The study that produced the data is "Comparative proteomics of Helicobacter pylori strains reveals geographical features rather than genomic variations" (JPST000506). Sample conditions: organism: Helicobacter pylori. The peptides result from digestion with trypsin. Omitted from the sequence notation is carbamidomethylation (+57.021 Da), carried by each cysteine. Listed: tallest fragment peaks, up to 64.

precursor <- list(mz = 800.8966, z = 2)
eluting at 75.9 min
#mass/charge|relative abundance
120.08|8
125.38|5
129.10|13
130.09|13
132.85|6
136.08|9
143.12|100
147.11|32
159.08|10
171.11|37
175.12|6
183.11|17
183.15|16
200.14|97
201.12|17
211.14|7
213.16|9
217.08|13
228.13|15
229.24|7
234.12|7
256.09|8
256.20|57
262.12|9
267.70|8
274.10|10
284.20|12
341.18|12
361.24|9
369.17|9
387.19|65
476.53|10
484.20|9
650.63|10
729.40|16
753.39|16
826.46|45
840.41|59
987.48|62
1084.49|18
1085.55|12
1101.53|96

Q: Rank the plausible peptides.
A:
1) IGTDINFSYNDTIK - secure, 99%

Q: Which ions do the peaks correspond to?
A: 120.08 = imm(F), 129.10 = y1-H2O, 130.09 = y1-NH3, 136.08 = imm(Y), 143.12 = a2, 147.11 = y1, 159.08 = GT internal, 171.11 = b2, 200.14 = IN-CO internal, 217.08 = TD internal, 228.13 = IN internal, 234.12 = NF-CO internal, 256.09 = GTD-H2O internal, 262.12 = NF internal, 274.10 = GTD internal, 361.24 = y3, 369.17 = b4-H2O, 387.19 = b4, 753.39 = y6, 840.41 = y7, 987.48 = y8, 1084.49 = y9-NH3, 1101.53 = y9

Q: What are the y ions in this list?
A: y1, y3, y6, y7, y8 and y9.

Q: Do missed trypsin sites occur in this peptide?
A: Count: 0.

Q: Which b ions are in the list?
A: b2 and b4.

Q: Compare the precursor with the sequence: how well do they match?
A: The theoretical m/z is 800.8963, which gives an error of +0.4 ppm.